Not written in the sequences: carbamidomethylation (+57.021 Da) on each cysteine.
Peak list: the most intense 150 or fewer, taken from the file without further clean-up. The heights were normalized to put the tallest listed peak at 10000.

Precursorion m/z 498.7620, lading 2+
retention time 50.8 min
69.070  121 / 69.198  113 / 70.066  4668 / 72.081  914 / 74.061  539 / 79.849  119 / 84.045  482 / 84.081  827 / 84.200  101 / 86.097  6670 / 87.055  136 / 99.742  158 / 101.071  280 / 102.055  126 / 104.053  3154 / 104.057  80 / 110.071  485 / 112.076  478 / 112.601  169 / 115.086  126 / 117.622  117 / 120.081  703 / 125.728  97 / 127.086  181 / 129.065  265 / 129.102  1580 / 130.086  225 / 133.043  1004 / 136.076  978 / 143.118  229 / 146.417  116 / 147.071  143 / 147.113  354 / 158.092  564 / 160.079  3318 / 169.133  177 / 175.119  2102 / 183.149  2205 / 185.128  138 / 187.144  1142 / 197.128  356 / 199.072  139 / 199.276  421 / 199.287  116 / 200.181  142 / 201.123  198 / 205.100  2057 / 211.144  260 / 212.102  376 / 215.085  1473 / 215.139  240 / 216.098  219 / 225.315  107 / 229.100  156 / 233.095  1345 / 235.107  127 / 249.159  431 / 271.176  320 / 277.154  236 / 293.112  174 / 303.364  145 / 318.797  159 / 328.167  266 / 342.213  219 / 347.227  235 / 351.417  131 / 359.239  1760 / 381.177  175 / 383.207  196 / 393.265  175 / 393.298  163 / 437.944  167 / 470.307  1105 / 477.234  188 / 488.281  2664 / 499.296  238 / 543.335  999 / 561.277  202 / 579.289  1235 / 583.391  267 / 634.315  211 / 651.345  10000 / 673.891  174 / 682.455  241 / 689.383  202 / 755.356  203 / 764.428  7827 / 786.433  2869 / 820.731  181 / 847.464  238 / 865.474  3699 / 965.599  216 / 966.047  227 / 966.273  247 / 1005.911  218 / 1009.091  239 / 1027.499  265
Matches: {"MTIYEALR": "99%"}
Modified residues: none | Calculated mass: 995.5110 Da | Bonds covered: 6 of 7 | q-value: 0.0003
Interpreted peaks: 74.061 (T immonium); 84.045 (E-H2O immonium); 86.097 (L/I immonium); 102.055 (E immonium); 104.053 (M immonium); 136.076 (Y immonium); 158.092 (y1-NH3); 175.119 (y1); 185.128 (int(AL)); 187.144 (int(TI-CO)); 197.128 (int(TI-H2O)); 205.100 (a2); 215.085 (b2-H2O); 215.139 (int(TI)); 233.095 (b2); 249.159 (int(IY-CO)); 271.176 (y2-NH3); 277.154 (int(IY)); 293.112 (int(YE)); 328.167 (b3-H2O); 342.213 (y3-NH3); 359.239 (y3); 477.234 (int(IYEA)); 488.281 (y4); 634.315 (y5-NH3); 651.345 (y5); 764.428 (y6); 847.464 (y7-H2O); 865.474 (y7)

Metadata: The sample under study is from Schistosoma mansoni. The peptides come from proteins digested with trypsin. Instrument used: Q Exactive HF.